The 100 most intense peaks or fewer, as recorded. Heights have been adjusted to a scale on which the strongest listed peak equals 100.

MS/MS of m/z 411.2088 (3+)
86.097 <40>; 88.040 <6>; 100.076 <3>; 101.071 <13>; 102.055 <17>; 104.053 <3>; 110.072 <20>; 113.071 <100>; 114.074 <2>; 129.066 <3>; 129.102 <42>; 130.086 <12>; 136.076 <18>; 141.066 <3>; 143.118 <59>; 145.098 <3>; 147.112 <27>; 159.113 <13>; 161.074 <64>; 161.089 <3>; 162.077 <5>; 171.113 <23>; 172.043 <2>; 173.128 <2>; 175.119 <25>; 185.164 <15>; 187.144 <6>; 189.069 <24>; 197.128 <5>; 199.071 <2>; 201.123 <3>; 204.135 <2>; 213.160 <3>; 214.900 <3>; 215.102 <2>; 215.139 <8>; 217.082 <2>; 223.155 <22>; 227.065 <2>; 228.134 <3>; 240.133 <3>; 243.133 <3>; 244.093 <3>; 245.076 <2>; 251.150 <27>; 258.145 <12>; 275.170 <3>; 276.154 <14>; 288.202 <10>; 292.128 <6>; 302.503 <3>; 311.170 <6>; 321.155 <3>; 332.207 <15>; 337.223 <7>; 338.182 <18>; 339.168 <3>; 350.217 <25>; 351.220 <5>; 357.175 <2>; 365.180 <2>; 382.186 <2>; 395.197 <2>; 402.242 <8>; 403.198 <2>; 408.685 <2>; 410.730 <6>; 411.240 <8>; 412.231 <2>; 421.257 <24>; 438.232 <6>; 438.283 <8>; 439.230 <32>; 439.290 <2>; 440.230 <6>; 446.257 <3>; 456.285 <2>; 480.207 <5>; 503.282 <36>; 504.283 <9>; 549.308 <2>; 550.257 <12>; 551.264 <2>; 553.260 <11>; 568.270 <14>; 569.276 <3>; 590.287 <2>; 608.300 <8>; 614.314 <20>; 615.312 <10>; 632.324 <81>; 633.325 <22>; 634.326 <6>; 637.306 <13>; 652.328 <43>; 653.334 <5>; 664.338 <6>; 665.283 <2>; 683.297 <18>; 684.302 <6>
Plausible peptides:
#1 HIVAQDETYR (confidence 0.99)
Modified residues: none; Molecular formula: C53H82N16O18; Monoisotopic mass: 1230.5993 Da; Error: +4.3 ppm; Explained intensity: 31%; Observed mass: 1230.605 Da; Order taken from the database: H1-I2
Explained peaks: 86.097 immonium L/I; 88.040 immonium D; 101.071 immonium Q; 102.055 immonium E; 110.072 immonium H; 136.076 immonium Y; 175.119 y1; 223.155 a2; 251.150 b2; 321.155 y2-NH3; 332.207 b3-H2O; 338.182 y2; 350.217 b3; 351.220 b3 isotope; 421.257 b4; 439.230 y3; 440.230 y3 isotope; 549.308 b5; 550.257 y4-H2O; 551.264 y4-H2O isotope; 568.270 y4; 569.276 y4 isotope; 664.338 b6; 665.283 y5-H2O; 683.297 y5; 684.302 y5 isotope

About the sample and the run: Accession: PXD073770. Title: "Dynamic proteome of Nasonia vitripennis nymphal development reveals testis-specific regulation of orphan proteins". The sample comes from Nasonia vitripennis. Digested with trypsin. These spectra were measured on Q Exactive HF.